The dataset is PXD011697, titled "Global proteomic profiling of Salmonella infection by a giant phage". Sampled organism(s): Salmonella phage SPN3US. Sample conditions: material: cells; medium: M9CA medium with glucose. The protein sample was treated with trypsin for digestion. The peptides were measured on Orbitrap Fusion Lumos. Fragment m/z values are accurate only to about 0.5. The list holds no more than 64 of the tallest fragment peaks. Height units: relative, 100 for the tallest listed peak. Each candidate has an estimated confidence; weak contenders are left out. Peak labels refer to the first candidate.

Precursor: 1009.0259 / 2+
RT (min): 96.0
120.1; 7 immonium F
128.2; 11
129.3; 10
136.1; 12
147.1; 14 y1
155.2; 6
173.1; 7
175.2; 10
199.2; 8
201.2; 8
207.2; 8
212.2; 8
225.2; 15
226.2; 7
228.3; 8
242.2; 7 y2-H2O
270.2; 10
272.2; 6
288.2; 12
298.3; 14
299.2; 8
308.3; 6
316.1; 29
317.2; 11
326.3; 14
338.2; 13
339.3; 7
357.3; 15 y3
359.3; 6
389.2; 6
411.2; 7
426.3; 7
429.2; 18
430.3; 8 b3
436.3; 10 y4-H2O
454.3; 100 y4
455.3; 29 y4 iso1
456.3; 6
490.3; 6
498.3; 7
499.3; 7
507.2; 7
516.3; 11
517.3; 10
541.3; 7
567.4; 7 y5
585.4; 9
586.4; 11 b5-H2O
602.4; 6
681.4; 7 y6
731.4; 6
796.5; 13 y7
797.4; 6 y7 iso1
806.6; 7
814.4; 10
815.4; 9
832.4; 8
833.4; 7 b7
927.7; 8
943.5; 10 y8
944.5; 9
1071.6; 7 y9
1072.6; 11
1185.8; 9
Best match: [Carbamyl]-LC[Carbamidomethyl]LSSQTLQFDNLPPLK
Assignment confidence: high, 90%
Calculated monoisotopic mass: 2016.0350 Da; Explained intensity: 37%; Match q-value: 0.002; Protein match: Uncharacterized protein (SPN3US_0201, G5DEU4); Taxon: Salmonella phage; Measured neutral mass: 2016.037 Da; Order not shown by the fragments: L1-L3, S4-T7, P15-L16